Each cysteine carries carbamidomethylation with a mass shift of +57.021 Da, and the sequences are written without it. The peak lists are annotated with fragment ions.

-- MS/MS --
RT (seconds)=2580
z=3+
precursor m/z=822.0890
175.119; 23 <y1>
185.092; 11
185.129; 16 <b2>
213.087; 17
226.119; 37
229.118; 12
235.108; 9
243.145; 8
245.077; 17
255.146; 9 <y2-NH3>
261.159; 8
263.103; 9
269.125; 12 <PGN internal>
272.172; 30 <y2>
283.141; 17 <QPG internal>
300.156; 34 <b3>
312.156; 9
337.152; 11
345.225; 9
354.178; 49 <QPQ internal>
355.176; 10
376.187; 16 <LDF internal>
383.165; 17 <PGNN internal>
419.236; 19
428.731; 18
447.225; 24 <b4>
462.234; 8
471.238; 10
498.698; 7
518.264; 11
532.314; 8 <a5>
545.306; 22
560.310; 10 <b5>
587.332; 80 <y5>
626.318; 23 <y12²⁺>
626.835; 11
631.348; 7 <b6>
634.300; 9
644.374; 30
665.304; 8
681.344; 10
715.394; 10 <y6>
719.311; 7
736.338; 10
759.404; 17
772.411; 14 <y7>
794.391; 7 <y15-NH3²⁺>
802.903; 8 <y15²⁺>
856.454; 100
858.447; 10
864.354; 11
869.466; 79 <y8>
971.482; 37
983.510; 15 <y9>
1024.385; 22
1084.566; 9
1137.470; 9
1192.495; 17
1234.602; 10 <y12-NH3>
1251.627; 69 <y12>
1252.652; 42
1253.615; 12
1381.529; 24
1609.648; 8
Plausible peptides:
#1 ALDFLATQPQQPGNNPGQPAFPR (0.99)
Calculated monoisotopic mass: 2463.2295 Da
Precursor mass error: +6.4 ppm
Share of listed intensity explained: 47%
Observed mass: 2463.245 Da
Stretches of unproven order: A1-L2, T7-Q8, P9-Q11, P12-N14, P19-F21

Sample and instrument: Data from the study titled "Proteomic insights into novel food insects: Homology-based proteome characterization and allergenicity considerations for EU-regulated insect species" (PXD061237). Digest: trypsin. Run on Q Exactive HF.